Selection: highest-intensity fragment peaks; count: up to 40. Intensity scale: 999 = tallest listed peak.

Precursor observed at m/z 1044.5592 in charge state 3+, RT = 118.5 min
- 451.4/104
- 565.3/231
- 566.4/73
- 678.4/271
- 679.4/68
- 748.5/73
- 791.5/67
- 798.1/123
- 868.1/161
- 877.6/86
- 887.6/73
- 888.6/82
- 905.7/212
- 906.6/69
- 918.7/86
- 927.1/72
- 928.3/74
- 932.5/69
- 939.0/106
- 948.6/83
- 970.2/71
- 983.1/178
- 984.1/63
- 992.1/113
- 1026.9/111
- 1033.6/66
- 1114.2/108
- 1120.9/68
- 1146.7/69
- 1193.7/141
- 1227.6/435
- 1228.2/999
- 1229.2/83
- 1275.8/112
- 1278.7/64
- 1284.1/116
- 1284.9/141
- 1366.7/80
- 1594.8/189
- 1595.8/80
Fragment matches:
mz,ion
451.4,y1
678.4,y3
791.5,y4
905.7,y5
1278.7,y8
877.6,b5
948.6,b6
1366.7,b10
748.5,b11²⁺
1594.8,b12
798.1,b12²⁺
992.1,b16²⁺
1114.2,b18²⁺
1227.6,b20²⁺
887.6,y5-H2O
888.6,y5-NH3
868.1,b14-H2O²⁺
918.7,b15-H2O²⁺
983.1,b16-H2O²⁺
565.3,y2 or b2
1284.1,y21²⁺ or b21²⁺
679.4,y3+i
906.6,y5+i
1595.8,b12+i
Sequence: [+304.2071]-LFAQLAGDDMEVSATELMNILNK[+304.2071], probability 99%
Chemical formula: C125[13C]14H229N29[15N]4O43S2
Explained intensity: 58%
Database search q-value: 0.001
Protein: Calpain small subunit 1 (CAPNS1, P04632)
Position in protein: 104-126
Order not fixed by the main ion series: L1-L5, G7-M10, S13-T15, L17-M18, L21-N22

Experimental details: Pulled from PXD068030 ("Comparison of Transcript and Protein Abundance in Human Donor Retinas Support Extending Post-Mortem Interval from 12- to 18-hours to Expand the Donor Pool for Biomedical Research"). Species: Homo sapiens. The sample: material: retina (macular punch inferior to fovea); mixed in multiplex: post-mortem interval 12 h and 18 h, 7 donors; fraction: high pH fraction 33% acetonitrile. Digestion of the proteins employed trypsin. Fragment spectra were generated by CID and measured on Orbitrap Eclipse. Fragment m/z values are accurate only to about 0.5.